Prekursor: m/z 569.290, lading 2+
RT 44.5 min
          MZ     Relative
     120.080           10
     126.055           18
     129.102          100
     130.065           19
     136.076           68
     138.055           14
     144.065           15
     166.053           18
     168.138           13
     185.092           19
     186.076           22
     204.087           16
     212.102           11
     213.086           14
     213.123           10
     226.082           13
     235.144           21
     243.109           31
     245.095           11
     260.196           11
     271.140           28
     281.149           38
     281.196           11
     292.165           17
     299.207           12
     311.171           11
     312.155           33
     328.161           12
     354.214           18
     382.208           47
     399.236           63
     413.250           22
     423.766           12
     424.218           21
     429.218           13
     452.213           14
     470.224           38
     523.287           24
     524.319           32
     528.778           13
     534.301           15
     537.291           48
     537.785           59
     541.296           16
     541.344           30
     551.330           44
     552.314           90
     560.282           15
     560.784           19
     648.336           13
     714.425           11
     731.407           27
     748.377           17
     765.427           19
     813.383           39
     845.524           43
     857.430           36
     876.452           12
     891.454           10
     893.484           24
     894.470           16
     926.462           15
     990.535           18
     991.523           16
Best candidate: M[+15.9949]PQNRTIYV
How sure: 99%
Mods: oxidation on M1 | Formula: C49H80N14O15S | Calculated monoisotopic mass: 1136.5648 Da | Bonds covered: 4 of 8 | From protein: Serine protease FAM111A (FAM111A, Q96PZ2) | Order taken from the database: N4-I7, Y8-V9
What each peak is: y2 = 281.149; y6 = 765.427; y7 = 893.484; y8 = 990.535; b2 = 245.095; b7 = 857.430; b7++ = 429.218; y7-NH3 = 876.452; p-CH4SO++ = 537.291; p-H2O++ = 560.282; imm. Y = 136.076; p-H2O++ isotope = 560.784

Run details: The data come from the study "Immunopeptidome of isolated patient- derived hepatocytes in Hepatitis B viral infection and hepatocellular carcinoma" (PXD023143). The sample material stems from Homo sapiens. The sample: extract: HLA-I bound peptides (immunoprecipitation). The experiment did not involve protease digestion of the sample. MS2 spectra: HCD, acquired on Orbitrap Fusion Lumos.